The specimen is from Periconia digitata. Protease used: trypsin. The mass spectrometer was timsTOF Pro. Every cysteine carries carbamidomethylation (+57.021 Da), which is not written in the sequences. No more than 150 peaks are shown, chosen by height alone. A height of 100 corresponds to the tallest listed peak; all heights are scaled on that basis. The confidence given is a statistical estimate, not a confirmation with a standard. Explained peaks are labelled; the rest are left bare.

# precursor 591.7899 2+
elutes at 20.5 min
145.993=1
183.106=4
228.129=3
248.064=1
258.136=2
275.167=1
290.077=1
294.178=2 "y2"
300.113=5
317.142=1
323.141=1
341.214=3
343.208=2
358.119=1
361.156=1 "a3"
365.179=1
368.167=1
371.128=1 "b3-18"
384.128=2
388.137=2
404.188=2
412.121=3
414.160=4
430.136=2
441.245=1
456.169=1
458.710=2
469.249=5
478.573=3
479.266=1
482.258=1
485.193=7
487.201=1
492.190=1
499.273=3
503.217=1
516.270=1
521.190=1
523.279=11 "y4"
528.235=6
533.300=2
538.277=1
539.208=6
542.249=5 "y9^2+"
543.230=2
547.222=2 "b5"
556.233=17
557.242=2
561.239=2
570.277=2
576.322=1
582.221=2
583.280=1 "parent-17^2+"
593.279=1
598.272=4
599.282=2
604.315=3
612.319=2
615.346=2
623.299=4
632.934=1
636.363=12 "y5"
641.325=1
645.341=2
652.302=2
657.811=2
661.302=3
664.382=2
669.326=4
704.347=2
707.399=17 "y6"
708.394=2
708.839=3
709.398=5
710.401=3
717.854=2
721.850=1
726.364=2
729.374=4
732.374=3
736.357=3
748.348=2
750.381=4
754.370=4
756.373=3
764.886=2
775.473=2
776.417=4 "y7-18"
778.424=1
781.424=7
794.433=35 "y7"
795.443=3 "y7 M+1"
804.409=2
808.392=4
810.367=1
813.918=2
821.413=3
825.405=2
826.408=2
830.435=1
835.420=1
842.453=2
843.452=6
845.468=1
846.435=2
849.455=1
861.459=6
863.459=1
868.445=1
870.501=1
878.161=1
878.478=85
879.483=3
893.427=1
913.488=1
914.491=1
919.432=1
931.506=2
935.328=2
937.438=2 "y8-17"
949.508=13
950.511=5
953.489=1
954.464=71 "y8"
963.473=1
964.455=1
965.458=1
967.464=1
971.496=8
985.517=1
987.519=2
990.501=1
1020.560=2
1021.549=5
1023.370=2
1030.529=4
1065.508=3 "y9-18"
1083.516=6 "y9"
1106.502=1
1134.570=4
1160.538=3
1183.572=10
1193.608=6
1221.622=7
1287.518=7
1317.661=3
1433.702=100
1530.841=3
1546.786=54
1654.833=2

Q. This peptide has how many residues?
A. The peptide is 10 residues long.

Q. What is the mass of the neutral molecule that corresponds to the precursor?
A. The value is 1181.565 Da, the product of (m/z − 1.00728) and 2.

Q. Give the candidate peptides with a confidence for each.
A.
1) VECSALTQFK, probability 0.99

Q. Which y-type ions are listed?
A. y2, y4, y5, y6, y7, y8 and y9.

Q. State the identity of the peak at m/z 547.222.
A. At m/z 547.222: b5, corresponding to the first 5 residues (VECSA), charge 1+.

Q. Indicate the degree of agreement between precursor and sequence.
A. -8.3 ppm, based on a calculated m/z of 591.7948.

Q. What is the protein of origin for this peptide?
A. Cell division control protein 42 homolog (PDIGIT_LOCUS10468, A0A9W4XTT2), residues 157 to 166.